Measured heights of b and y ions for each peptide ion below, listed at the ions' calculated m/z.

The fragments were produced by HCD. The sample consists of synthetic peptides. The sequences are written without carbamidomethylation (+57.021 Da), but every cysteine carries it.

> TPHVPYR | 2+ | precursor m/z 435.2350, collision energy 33
(175.12 41) [y1]
(199.11 10) [b2]
(435.24 100) [y3]

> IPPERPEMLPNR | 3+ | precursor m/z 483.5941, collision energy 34
(175.12 12) [y1]
(193.61 1) [y3²⁺]
(211.14 3) [b2]
(386.21 5) [y3]
(499.30 1) [y4]
(506.77 4) [y8²⁺]
(571.29 4) [y9²⁺]
(619.82 100) [y10²⁺]
(630.34 2) [y5]
(668.35 19) [y11²⁺]
(856.43 9) [y7]
(950.48 1) [b8]

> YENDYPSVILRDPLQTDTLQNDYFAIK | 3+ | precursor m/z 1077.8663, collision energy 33
(147.11 22) [y1]
(260.20 14) [y2]
(293.11 54) [b2]
(331.23 17) [y3]
(407.16 12) [b3]
(478.30 21) [y4]
(522.18 46) [b4]
(641.37 22) [y5]
(685.25 10) [b5]
(756.39 9) [y6]
(870.44 17) [y7]
(998.49 16) [y8]
(1019.52 3) [y17²⁺]
(1076.06 12) [y18²⁺]
(1111.58 8) [y9]
(1132.60 16) [y19²⁺]
(1212.63 18) [y10]
(1225.65 13) [y21²⁺]
(1274.18 100) [y22²⁺]
(1327.65 10) [y11]
(1355.71 12) [y23²⁺]
(1428.70 15) [y12]
(1465.70 8) [b12]
(1470.24 8) [y25²⁺]
(1556.76 5) [y13]
(1766.90 11) [y15]

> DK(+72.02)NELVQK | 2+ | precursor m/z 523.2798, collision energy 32
(147.11 55) [y1]
(275.17 60) [y2]
(316.15 45) [b2]
(336.66 2) [b5²⁺]
(374.24 39) [y3]
(386.20 2) [b6²⁺]
(430.19 20) [b3]
(465.77 4) [y7²⁺]
(487.32 21) [y4]
(559.24 20) [b4]
(616.37 23) [y5]
(672.32 9) [b5]
(730.41 100) [y6]
(771.39 5) [b6]
(930.53 1) [y7]

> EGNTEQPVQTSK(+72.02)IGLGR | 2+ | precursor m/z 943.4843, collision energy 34
(175.12 50) [y1]
(232.14 15) [y2]
(301.11 25) [b3]
(402.25 32) [y4]
(515.33 15) [y5]
(715.45 11) [y6]
(802.48 12) [y7]
(850.45 21) [y15²⁺]
(903.53 16) [y8]
(1031.58 20) [y9]
(1130.65 11) [y10]
(1227.71 100) [y11]
(1355.76 10) [y12]

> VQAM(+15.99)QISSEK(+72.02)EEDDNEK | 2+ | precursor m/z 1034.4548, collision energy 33
(147.11 16) [y1]
(228.13 44) [b2]
(276.16 8) [y2]
(299.17 40) [b3]
(390.20 21) [y3]
(446.21 15) [b4]
(505.23 27) [y4]
(574.27 10) [b5]
(620.25 25) [y5]
(687.35 7) [b6]
(749.29 33) [y6]
(878.34 32) [y7]
(1078.45 31) [y8]
(1207.50 15) [y9]
(1294.53 35) [y10]
(1381.56 100) [y11]
(1494.64 30) [y12]
(1622.70 11) [y13]

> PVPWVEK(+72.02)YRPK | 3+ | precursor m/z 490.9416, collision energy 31
(147.11 33) [y1]
(197.13 38) [b2]
(244.17 8) [y2]
(294.18 10) [b3]
(382.23 16) [y5²⁺]
(400.27 5) [y3]
(446.75 20) [y6²⁺]
(480.26 10) [b4]
(563.33 9) [y4]
(579.33 4) [b5]
(589.32 56) [y8²⁺]
(614.33 40) [b9²⁺]
(637.85 100) [y9²⁺]
(687.38 22) [y10²⁺]
(708.37 6) [b6]
(763.45 9) [y5]
(892.49 29) [y6]
(991.56 42) [y7]
(1177.64 15) [y8]

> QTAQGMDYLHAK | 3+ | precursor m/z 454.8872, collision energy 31
(147.11 43) [y1]
(178.11 4) [y3²⁺]
(218.15 36) [y2]
(230.11 13) [b2]
(234.65 1) [y4²⁺]
(301.15 26) [b3]
(316.18 14) [y5²⁺]
(355.21 79) [y3]
(373.70 15) [y6²⁺]
(429.21 5) [b4]
(439.22 8) [y7²⁺]
(467.73 19) [y8²⁺]
(468.29 57) [y4]
(486.23 25) [b5]
(531.76 2) [y9²⁺]
(567.27 3) [y10²⁺]
(631.36 46) [y5]
(732.30 2) [b7]
(746.38 100) [y6]
(877.42 8) [y7]
(934.45 30) [y8]
(1008.45 1) [b9]
(1062.50 2) [y9]
(1133.54 1) [y10]

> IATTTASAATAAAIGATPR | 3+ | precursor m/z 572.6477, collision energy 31
(175.12 10) [y1]
(185.13 26) [b2]
(187.11 2) [y3²⁺]
(272.17 11) [y2]
(286.18 3) [b3]
(307.68 8) [y6²⁺]
(373.22 8) [y3]
(387.22 1) [b4]
(444.26 18) [y4]
(488.27 6) [b5]
(500.28 2) [y11²⁺]
(501.28 100) [y5]
(559.31 1) [b6]
(614.36 35) [y6]
(646.34 1) [b7]
(665.36 1) [y15²⁺]
(685.40 26) [y7]
(717.38 5) [b8]
(756.44 18) [y8]
(788.41 3) [b9]
(827.47 9) [y9]
(889.46 1) [b10]
(928.52 3) [y10]
(960.50 2) [b11]
(999.56 5) [y11]
(1031.54 2) [b12]
(1070.60 1) [y12]
(1102.57 2) [b13]
(1157.63 1) [y13]
(1228.66 1) [y14]
(1444.76 1) [b17]

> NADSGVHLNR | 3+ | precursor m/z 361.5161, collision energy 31
(175.12 100) [y1]
(186.09 7) [b2]
(201.63 1) [y3²⁺]
(270.16 41) [y4²⁺]
(289.16 16) [y2]
(301.11 1) [b3]
(319.69 11) [y5²⁺]
(348.20 24) [y6²⁺]
(391.72 34) [y7²⁺]
(402.25 24) [y3]
(449.23 29) [y8²⁺]
(484.75 11) [y9²⁺]
(539.30 26) [y4]
(638.37 1) [y5]
(695.39 5) [y6]
(782.43 3) [y7]
(897.45 1) [y8]

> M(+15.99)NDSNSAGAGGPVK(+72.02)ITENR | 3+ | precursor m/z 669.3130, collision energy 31
(175.12 20) [y1]
(260.13 1) [y4²⁺]
(262.09 10) [b2]
(289.16 36) [y2]
(316.67 1) [y5²⁺]
(377.11 10) [b3]
(416.73 12) [y6²⁺]
(418.20 22) [y3]
(464.14 5) [b4]
(466.26 2) [y7²⁺]
(514.79 68) [y8²⁺]
(519.25 91) [y4]
(543.30 17) [y9²⁺]
(571.81 1) [y10²⁺]
(578.19 8) [b5]
(607.33 1) [y11²⁺]
(632.34 100) [y5]
(635.84 2) [y12²⁺]
(665.22 9) [b6]
(736.26 8) [b7]
(744.34 1) [b15²⁺]
(793.28 19) [b8]
(832.45 82) [y6]
(859.39 1) [b17²⁺]
(864.32 5) [b9]
(921.34 2) [b10]
(931.52 23) [y7]
(978.36 19) [b11]
(1028.57 54) [y8]
(1085.59 16) [y9]
(1142.62 21) [y10]
(1174.48 10) [b13]
(1213.65 2) [y11]
(1270.68 9) [y12]
(1341.71 1) [y13]
(1374.60 1) [b14]
(1428.74 1) [y14]

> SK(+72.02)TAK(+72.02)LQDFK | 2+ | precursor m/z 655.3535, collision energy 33
(147.11 10) [y1]
(288.16 44) [b2]
(294.18 27) [y2]
(389.20 23) [b3]
(409.21 16) [y3]
(425.74 1) [y6²⁺]
(460.24 2) [b4]
(461.26 1) [y7²⁺]
(511.78 1) [y8²⁺]
(537.27 20) [y4]
(611.84 2) [y9²⁺]
(650.35 33) [y5]
(660.36 3) [b5]
(773.44 1) [b6]
(850.47 26) [y6]
(921.50 40) [y7]
(1022.55 100) [y8]

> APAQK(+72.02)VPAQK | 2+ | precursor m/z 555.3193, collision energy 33
(147.11 25) [y1]
(169.10 42) [b2]
(240.13 12) [b3]
(275.17 10) [y2]
(334.19 2) [b6²⁺]
(346.21 7) [y3]
(368.19 11) [b4]
(382.72 3) [b7²⁺]
(435.76 4) [y7²⁺]
(443.26 100) [y4]
(471.27 2) [y8²⁺]
(482.27 2) [b9²⁺]
(519.80 49) [y9²⁺]
(542.33 24) [y5]
(568.31 9) [b5]
(667.38 24) [b6]
(742.45 23) [y6]
(764.43 5) [b7]
(835.47 5) [b8]
(870.50 16) [y7]
(941.54 41) [y8]
(963.53 1) [b9]
(1038.59 2) [y9]